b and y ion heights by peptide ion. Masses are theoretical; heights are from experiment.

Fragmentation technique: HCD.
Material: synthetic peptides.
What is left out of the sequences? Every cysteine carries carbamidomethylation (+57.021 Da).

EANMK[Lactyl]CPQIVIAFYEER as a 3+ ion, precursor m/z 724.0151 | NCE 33
175.119 62 y1
201.087 6 b2
304.162 12 y2
596.267 17 y4
646.286 15 b5
678.836 24 b11++
743.336 52 y5
927.457 100 y7
1026.526 51 y8
1139.609 19 y9

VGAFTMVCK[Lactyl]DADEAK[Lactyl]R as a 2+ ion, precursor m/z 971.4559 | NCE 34
157.097 44 b2
175.119 52 y1
228.134 72 b3
375.203 10 b4
375.235 19 y2
446.272 49 y3
476.250 7 b5
575.315 95 y4
607.291 23 b6
690.342 34 y5
706.359 8 b7
761.379 100 y6
876.406 89 y7
1076.522 84 y8
1714.777 7 y13

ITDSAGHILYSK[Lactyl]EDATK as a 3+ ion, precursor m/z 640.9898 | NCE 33
147.113 16 y1
215.139 31 b2
248.160 21 y2
319.198 22 y3
330.166 3 b3
398.203 2 b8++
417.198 6 b4
425.711 3 y7++
434.225 22 y4
545.257 7 b6
563.267 16 y5
682.315 34 b7
688.856 17 y11++
717.367 11 y12++
752.886 7 y13++
763.383 18 y6
795.400 24 b8
796.402 32 y14++
850.415 51 y7
853.915 53 y15++
904.439 79 y16++
908.484 5 b9
1013.479 72 y8
1071.547 3 b10
1126.563 100 y9
1239.647 53 y10
1376.706 6 y11
1433.727 7 y12

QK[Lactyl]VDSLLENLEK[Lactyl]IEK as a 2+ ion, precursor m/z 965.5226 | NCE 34
147.113 27 y1
276.155 37 y2
329.182 100 b2
389.239 45 y3
428.250 31 b3
543.277 10 b4
589.356 77 y4
718.398 38 y5
831.482 16 y6
945.525 41 y7
1074.568 35 y8
1187.652 54 y9
1300.736 18 y10
1341.690 11 b11
1387.768 17 y11
1502.795 23 y12
1601.863 24 y13